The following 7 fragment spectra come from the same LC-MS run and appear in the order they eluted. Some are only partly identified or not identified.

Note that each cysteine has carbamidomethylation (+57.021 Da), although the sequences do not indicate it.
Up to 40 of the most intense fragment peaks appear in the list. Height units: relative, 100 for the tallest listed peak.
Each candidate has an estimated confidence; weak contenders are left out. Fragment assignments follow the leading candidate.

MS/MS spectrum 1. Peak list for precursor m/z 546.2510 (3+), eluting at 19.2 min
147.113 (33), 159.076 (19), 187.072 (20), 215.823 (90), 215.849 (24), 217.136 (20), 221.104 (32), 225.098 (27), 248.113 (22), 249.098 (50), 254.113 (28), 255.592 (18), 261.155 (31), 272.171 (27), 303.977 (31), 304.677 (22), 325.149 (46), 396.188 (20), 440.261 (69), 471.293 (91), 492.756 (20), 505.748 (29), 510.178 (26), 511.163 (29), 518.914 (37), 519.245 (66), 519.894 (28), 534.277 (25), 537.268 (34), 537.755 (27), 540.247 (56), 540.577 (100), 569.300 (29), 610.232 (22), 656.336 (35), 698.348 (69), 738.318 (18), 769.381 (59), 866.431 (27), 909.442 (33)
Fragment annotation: y1 (147.113) | y2 (261.155) | y4 (471.293) | y5²⁺ (304.677) | y8 (909.442) | y9²⁺ (505.748) | b2-H2O (248.113) | b2-NH3 (249.098) | b4-H2O (510.178) | b4-NH3 (511.163) | b4-H2O²⁺ (255.592) | b5-NH3 (610.232) | prec-H2O³⁺ (540.247) | prec-NH3³⁺ (540.577)
Candidates:
  QHM[Oxidation]DVTGEDHPLNK | fairly high

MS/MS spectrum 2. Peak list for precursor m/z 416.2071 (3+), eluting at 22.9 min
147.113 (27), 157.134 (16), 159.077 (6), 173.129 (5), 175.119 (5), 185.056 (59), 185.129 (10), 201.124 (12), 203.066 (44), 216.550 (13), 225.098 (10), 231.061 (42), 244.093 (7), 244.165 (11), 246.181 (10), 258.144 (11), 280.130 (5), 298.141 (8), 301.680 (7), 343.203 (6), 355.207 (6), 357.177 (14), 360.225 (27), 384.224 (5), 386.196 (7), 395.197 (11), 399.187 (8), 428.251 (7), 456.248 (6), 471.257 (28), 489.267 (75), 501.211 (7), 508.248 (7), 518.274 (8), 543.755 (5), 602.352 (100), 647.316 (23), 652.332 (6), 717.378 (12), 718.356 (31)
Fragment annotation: y1 (147.113) | y2 (244.165) | y6 (652.332) | y7²⁺ (395.197) | b2 (244.093) | y4-H2O (384.224) | y7-H2O²⁺ (386.196)
Candidates:
  ENTLHSYGTPK | medium
  ENTLHYSGTPK | very low
Two adjacent residues could be the other way round.
Another precursor seems to contribute: DDLENVK, charge 2, m/z 416.71; its peaks: b2 (231.061) | y2 (246.181) | y3 (360.225) | y4 (489.267) | y5 (602.352) | y6 (717.378)

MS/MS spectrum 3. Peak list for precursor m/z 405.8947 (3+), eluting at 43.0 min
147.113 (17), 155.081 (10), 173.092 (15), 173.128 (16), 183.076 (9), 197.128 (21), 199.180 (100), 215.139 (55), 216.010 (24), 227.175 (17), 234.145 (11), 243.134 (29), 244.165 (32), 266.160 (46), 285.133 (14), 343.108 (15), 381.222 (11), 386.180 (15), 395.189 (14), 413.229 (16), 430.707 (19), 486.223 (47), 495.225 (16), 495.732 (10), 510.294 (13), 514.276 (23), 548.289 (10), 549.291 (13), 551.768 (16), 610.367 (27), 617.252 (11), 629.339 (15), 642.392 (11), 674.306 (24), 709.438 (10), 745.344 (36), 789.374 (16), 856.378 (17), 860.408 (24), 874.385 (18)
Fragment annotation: y1 (147.113) | y5 (610.367) | y6 (709.438) | b2 (243.134) | a2 (215.139)
Candidates:
  ELYTVVQHVK | fairly high
Species: Bos taurus
Another precursor seems to contribute: LLEACTFHKP, charge 3, m/z 405.88; its peaks: b2 (227.175) | y2 (244.165) | y3 (381.222) | y5 (629.339) | y6 (789.374) | y7 (860.408)

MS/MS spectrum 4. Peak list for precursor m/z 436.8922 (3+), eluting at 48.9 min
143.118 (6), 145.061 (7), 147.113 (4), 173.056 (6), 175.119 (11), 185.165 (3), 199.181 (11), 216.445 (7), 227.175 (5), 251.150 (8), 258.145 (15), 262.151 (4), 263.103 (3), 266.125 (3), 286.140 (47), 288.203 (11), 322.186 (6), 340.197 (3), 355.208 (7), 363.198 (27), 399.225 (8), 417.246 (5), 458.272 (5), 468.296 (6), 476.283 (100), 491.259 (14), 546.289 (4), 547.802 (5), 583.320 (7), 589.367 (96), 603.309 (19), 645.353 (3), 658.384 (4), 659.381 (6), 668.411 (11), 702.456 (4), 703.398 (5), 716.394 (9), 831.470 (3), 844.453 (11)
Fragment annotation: y1 (147.113) | y3 (355.208) | y4 (468.296) | y6 (668.411) | y7 (831.470) | b2 (263.103)
Candidates:
  FDNTYSLIHAK | fairly high
Species: Bos taurus

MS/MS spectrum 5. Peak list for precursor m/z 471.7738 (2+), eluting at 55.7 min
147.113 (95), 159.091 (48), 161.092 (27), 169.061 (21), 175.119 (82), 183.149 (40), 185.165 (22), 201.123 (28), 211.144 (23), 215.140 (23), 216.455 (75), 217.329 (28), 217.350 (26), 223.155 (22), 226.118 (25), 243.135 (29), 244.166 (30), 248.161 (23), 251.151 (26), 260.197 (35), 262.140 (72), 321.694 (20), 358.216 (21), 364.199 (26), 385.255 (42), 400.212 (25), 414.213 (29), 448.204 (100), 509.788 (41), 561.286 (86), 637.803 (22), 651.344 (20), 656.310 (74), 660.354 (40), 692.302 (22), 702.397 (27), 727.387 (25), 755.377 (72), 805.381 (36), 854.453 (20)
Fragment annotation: y1 (147.113) | y2 (260.197) | a2 (161.092)
Candidates:
  STFHLPLK | low

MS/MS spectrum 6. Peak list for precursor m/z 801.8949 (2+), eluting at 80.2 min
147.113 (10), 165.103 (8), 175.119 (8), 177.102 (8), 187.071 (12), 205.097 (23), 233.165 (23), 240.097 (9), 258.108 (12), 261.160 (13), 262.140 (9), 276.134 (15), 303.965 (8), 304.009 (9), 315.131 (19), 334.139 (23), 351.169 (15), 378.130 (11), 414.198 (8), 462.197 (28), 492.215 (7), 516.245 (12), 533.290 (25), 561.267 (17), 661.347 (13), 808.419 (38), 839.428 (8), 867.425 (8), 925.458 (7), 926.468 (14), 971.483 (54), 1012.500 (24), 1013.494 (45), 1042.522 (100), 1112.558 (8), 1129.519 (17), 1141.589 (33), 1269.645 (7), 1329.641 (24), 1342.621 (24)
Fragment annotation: y1 (147.113) | y2 (262.140) | y5 (533.290) | y6 (661.347) | y7 (808.419) | y8 (971.483) | y9 (1042.522) | y10 (1141.589) | y11 (1269.645) | b2 (205.097) | b3 (334.139) | b4 (462.197) | b5 (561.267) | a2 (177.102) | int GE (187.071) | int EQ-H2O (240.097) | int EQ (258.108) | int FQ (276.134) | int GEQ (315.131) | int GEQV (414.198)
Candidates:
  FGEQVAYFQSALDK | high
Species: Bos taurus

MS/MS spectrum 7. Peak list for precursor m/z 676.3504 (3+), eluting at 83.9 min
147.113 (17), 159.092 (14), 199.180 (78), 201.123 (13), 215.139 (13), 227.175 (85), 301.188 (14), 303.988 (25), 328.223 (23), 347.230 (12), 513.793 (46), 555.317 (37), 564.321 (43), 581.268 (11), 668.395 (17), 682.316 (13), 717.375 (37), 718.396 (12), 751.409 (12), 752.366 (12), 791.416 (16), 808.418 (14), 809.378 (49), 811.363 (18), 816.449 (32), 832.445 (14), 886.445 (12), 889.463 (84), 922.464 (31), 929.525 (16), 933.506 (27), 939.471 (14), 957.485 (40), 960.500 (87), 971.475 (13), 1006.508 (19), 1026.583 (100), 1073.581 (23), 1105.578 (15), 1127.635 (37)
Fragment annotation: y1 (147.113) | y7 (752.366) | y8 (809.378) | y9 (922.464) | b8 (791.416) | b10 (1006.508) | b11 (1105.578)
Candidates:
  ALGHPAMLSQVLGGSFADQK | fairly high

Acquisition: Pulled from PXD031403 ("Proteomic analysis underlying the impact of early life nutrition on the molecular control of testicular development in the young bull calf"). Material from Bos taurus was analysed. Sample details: material: testes parenchyma. Enzymatic digestion was performed using trypsin. Spectra were acquired by HCD fragmentation; the instrument was Q Exactive.